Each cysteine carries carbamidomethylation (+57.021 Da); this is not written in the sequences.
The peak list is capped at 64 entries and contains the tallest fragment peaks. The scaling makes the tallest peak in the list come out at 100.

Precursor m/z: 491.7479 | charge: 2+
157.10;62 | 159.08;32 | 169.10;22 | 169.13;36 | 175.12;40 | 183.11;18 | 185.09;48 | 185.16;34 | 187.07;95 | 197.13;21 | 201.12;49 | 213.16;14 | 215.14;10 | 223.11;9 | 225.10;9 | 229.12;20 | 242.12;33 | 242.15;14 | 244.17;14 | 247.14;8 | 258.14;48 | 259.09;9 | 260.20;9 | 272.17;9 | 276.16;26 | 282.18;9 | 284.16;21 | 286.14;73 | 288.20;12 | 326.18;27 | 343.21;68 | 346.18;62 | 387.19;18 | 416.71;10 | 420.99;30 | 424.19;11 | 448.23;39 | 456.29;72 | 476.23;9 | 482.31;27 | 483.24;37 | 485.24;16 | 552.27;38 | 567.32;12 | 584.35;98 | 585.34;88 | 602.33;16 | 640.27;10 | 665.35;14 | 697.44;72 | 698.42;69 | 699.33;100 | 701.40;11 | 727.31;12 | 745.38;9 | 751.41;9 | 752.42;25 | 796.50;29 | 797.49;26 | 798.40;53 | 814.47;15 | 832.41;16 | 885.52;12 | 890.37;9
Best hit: SPVFFEEK (confidence 99%)
Mass error: +0.5 ppm; Explained intensity: 24%; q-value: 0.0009; From protein: Uncharacterized protein aq_836 (aq_836, O67008); Specificity: one end was not made by the enzyme; Order not shown by the fragments: F5-E6, E7-K8
Ion assignments:
a2 157.10
b2 185.09
y2-H2O 258.14
y2 276.16
b3 284.16
y3-H2O 387.19
int(FFE) 424.19
y7(2+) 448.23
y4 552.27
y5 699.33
y6 798.40

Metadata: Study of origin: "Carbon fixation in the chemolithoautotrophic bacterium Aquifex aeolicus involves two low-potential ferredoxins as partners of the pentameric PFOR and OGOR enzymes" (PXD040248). The sample is from Aquifex aeolicus. Recorded for this sample: strain: VF5; material: cells; medium: SME mineral medium with thiosulfate under H2/CO2; time: late exponential phase; extract: total protein extract (5% SDS), S-Trap digestion. Peptides were produced with trypsin as the protease. Fragmentation: HCD; instrument: Q Exactive.